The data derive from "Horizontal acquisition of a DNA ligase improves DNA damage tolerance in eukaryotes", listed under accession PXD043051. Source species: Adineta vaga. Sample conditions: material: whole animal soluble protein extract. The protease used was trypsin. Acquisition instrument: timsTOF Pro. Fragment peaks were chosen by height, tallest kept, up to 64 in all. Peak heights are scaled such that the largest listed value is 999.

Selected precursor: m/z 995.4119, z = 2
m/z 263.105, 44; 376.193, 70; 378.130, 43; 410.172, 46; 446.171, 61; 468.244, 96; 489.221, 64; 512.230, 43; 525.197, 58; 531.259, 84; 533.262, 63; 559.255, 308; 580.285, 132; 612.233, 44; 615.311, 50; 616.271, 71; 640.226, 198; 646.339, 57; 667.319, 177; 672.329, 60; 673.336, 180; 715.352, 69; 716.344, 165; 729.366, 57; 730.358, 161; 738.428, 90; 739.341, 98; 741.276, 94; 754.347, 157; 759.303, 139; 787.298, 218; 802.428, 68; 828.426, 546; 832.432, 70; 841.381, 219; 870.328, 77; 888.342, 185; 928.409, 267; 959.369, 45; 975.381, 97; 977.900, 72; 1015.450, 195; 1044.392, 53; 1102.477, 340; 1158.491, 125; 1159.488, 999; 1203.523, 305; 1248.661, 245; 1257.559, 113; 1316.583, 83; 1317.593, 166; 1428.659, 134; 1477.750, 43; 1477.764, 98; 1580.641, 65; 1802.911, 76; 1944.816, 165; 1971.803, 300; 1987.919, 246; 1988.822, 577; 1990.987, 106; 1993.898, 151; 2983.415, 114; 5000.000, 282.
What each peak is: 1102.477 (y11), 1203.523 (y12), 928.409 (y9), 841.381 (y8), 787.298 (b6), 640.226 (b5), 1015.450 (y10), 888.342 (b7), 667.319 (y6), 754.347 (y7), 759.303 (a6), 580.285 (y5), 975.381 (b8), 870.328 (b7-H2O), 376.193 (y3), 1580.641 (y15), 525.197 (b4), 1044.392 (b9-H2O), 410.172 (b3), 263.105 (b2), 612.233 (a5), 378.130 (FDD internal)
Shortlist:
1. DFFDDFTSSSSSSGFNSR [almost certain]
PTMs: none; Bonds covered: 13 of 17; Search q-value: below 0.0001; Observed mass: 1988.809 Da; Residues whose order the peaks leave open: D1-F2, G14-F15, N16-R18